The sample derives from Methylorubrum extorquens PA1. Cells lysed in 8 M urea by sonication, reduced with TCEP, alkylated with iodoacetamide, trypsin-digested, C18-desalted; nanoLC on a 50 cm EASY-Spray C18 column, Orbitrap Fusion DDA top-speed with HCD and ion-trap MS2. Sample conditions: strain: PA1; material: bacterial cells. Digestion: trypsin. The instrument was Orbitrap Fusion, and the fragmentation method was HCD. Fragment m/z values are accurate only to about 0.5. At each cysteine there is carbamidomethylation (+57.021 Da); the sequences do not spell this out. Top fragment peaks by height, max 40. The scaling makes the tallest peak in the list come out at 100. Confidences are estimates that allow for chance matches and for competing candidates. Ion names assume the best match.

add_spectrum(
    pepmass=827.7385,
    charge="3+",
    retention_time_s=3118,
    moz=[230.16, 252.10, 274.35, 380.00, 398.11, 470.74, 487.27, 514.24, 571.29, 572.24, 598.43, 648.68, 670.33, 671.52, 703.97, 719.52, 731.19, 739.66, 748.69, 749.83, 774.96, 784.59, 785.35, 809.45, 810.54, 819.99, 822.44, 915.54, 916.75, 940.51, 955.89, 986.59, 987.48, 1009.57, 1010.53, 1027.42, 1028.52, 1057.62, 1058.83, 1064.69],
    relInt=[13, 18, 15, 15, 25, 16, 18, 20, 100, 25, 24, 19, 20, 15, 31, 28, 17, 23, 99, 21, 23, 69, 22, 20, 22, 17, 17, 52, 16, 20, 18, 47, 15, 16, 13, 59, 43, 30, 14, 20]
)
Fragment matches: y2 = 274.35; b9++ = 470.74; b10++ = 514.24; y5 = 571.29; y5 isotope = 572.24; b12++ = 598.43; y6 or y13-H2O++ = 670.33; b14-H2O++ = 703.97; b15-H2O++ = 739.66; b15++ = 748.69; b16-H2O++ = 774.96; y7 = 784.59; b8 = 809.45; y8 = 915.54; b9 = 940.51; b19++ = 955.89; y9 = 986.59; y9 isotope = 987.48; b10-H2O = 1009.57; b10 = 1027.42; b10 isotope = 1028.52; y10 = 1057.62
ID: HGLSQTGQMSPATQAAMNVPAEVR 0.99
Mods: none; Matched intensity: 70%; Bond coverage: 10 of 23; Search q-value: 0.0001; Stretches of unproven order: H1-Q8, P11-A12, T13-Q14, N18-V19, P20-E22, V23-R24